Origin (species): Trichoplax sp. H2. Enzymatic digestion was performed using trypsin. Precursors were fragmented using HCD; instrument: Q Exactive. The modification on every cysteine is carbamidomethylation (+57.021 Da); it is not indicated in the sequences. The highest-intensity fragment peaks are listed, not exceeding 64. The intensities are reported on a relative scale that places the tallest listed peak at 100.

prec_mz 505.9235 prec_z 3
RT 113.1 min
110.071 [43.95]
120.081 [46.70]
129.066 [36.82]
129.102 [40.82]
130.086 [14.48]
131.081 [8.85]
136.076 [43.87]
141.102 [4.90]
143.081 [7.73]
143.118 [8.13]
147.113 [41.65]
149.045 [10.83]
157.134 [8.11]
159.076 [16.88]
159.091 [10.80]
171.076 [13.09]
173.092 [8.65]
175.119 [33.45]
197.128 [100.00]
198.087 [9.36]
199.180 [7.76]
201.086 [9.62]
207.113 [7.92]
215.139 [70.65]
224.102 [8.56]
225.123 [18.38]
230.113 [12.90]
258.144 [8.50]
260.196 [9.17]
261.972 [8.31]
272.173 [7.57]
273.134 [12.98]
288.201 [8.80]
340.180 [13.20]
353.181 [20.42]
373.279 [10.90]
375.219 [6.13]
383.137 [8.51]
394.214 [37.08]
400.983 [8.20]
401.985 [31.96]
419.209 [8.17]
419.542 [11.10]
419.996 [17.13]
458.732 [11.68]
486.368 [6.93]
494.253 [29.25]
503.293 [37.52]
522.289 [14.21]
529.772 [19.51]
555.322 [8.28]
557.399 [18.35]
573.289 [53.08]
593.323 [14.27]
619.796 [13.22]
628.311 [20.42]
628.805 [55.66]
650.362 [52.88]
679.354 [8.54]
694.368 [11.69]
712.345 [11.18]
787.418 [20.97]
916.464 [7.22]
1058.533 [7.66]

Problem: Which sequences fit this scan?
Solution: {"EIQSAAEHFSQIR": "99%"}

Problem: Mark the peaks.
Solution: 110.071 [immonium H]; 120.081 [immonium F]; 131.081 [internal-SA-CO]; 143.081 [internal-AA]; 159.076 [internal-SA]; 173.092 [internal-AE-CO]; 175.119 [y1]; 201.086 [internal-AE]; 215.139 [a2]; 225.123 [b2-H2O]; 230.113 [internal-SAA]; 288.201 [y2]; 353.181 [b3-H2O]; 394.214 [y6++]; 458.732 [y7++]; 494.253 [y8++]; 503.293 [y4]; 529.772 [y9++]; 573.289 [y10++]; 628.311 [y11-H2O++]; 628.805 [y11-NH3++]; 650.362 [y5]; 787.418 [y6]; 916.464 [y7]; 1058.533 [y9]

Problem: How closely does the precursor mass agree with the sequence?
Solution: theoretical_mz=505.9232; error=+0.6 ppm.